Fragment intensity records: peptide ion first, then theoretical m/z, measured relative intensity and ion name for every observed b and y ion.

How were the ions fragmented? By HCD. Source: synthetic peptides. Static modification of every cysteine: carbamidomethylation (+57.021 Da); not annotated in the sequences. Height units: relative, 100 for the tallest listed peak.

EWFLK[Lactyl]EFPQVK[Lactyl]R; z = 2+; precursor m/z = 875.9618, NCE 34
- '175.119','85.50' "y1"
- '316.129','55.96' "b2"
- '375.235','28.12' "y2"
- '463.198','21.58' "b3"
- '699.415','100.00' "y5"
- '846.483','41.36' "y6"
- '975.526','52.20' "y7"
- '1175.642','27.29' "y8"

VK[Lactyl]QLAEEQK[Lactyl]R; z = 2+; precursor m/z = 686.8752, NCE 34
- '175.119','32.50' "y1"
- '300.192','56.49' "b2"
- '375.235','4.93' "y2"
- '428.250','26.71' "b3"
- '503.294','12.42' "y3"
- '541.334','4.18' "b4"
- '632.336','21.97' "y4"
- '637.341','4.01' "y9++"
- '761.379','35.57' "y5"
- '832.416','74.56' "y6"
- '945.500','79.35' "y7"
- '1073.559','100.00' "y8"
- '1273.675','3.77' "y9"

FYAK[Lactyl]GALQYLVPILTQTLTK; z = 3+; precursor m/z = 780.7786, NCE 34
- '147.113','19.06' "y1"
- '248.160','4.39' "y2"
- '311.139','5.23' "b2"
- '361.245','5.76' "y3"
- '382.176','4.68' "b3"
- '412.221','12.04' "b7++"
- '459.287','8.79' "y8++"
- '462.292','8.01' "y4"
- '507.813','14.54' "y9++"
- '557.782','4.70' "b9++"
- '582.292','7.56' "b4"
- '590.351','5.18' "y5"
- '639.314','4.84' "b5"
- '691.398','20.50' "y6"
- '710.351','23.68' "b6"
- '804.483','29.98' "y7"
- '823.435','17.99' "b7"
- '917.567','9.22' "y8"
- '951.493','28.88' "b8"
- '1014.619','100.00' "y9"
- '1113.688','6.72' "y10"
- '1114.557','22.61' "b9"
- '1227.641','5.08' "b10"

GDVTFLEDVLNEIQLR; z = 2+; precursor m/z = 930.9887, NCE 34
- '175.119','39.36' "y1"
- '272.124','15.75' "b3"
- '288.203','9.84' "y2"
- '373.172','22.13' "b4"
- '416.262','21.25' "y3"
- '529.346','22.36' "y4"
- '658.388','10.77' "y5"
- '772.431','44.31' "y6"
- '885.515','63.18' "y7"
- '984.584','42.75' "y8"
- '1099.611','65.28' "y9"
- '1228.653','100.00' "y10"
- '1332.632','8.95' "b12"
- '1341.737','77.49' "y11"
- '1488.806','38.87' "y12"